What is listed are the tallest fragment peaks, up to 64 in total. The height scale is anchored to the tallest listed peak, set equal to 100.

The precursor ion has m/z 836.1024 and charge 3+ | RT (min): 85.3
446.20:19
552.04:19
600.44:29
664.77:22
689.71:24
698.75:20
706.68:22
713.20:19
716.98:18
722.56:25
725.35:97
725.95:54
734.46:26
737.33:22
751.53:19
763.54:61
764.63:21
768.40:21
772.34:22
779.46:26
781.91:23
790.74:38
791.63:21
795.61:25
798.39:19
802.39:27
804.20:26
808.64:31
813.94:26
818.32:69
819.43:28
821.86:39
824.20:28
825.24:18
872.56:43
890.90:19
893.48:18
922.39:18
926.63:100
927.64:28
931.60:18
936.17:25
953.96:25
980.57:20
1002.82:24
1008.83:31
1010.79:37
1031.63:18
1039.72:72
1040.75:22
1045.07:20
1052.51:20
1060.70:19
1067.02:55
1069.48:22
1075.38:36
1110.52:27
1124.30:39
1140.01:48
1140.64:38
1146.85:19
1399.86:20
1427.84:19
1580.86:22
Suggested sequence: NLFAGN[Deamidated]GYAGLSETALYYIGGIIK
Est. probability: 70%
Labelled peaks:
| m/z | ion |
|---|---|
| 600.44 | y6 |
| 763.54 | y7 |
| 926.63 | y8 |
| 1039.72 | y9 |
| 1427.84 | y13 |
| 1002.82 | y19^2 |
| 1067.02 | y21^2 |
| 1140.01 | y22^2 |
| 446.20 | b4 |
| 698.75 | b14^2 |
| 734.46 | b15^2 |
| 1580.86 | b16 |
| 872.56 | b17^2 |
| 953.96 | b18^2 |
| 1010.79 | b19^2 |
| 1124.30 | b22^2 |
| 936.17 | y18-18^2 |
| 725.35 | b15-18^2 |
| 781.91 | b16-18^2 |
| 790.74 | b16^2 or y15-18^2 |
| 764.63 | y7 13C |
| 927.64 | y8 13C |
| 1040.75 | y9 13C |

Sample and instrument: Experimental condition: organism: groundwater microbial community; material: filtered groundwater biomass; setting: high-CO2 cold-water geyser groundwater; extract: SDS protein extract, in-gel tryptic digest. Protease for the digest: trypsin. How were the spectra acquired? On LTQ Orbitrap Elite, using CID. Fragments were measured at unit resolution, so match them within 0.5 m/z.